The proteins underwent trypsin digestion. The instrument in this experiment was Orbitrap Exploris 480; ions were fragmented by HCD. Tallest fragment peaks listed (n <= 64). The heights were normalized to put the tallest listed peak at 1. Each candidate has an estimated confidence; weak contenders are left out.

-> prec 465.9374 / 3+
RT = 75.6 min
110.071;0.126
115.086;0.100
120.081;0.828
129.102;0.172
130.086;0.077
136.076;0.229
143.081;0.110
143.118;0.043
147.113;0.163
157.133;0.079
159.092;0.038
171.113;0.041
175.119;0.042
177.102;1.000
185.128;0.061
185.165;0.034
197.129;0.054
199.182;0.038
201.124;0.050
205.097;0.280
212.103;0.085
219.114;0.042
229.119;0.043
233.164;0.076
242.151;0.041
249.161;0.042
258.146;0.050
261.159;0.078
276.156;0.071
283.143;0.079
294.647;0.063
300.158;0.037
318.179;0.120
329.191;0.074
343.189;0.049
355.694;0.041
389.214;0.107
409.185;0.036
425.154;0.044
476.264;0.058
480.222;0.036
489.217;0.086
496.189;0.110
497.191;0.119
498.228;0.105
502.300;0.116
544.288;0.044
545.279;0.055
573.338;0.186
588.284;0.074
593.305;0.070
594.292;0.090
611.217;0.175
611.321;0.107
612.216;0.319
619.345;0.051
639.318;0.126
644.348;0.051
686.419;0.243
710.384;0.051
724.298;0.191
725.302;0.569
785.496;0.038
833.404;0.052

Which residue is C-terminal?
Lysine, symbol K.

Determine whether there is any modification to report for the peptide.
No, nothing to report.

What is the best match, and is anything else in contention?
#1 QASPNIVIALAGNK (prob. 99%)

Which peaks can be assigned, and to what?
147.113 [y1], 261.159 [y2], 318.179 [y3], 389.214 [y4], 502.300 [y5], 573.338 [y6], 686.419 [y7], 785.496 [y8], 498.228 [b5], 611.321 [b6], 710.384 [b7], 129.102 [y1-H2O], 130.086 [y1-NH3], 480.222 [b5-H2O], 593.305 [b6-H2O], 594.292 [b6-NH3], 242.151 [internal LAG]
Another precursor seems to contribute: GFLDAC[+45.9877]EK, 2+, precursor 464.70. Ions: 205.097 [b2], 276.156 [y2], 425.154 [y3], 496.189 [y4], 611.217 [y5], 724.298 [y6]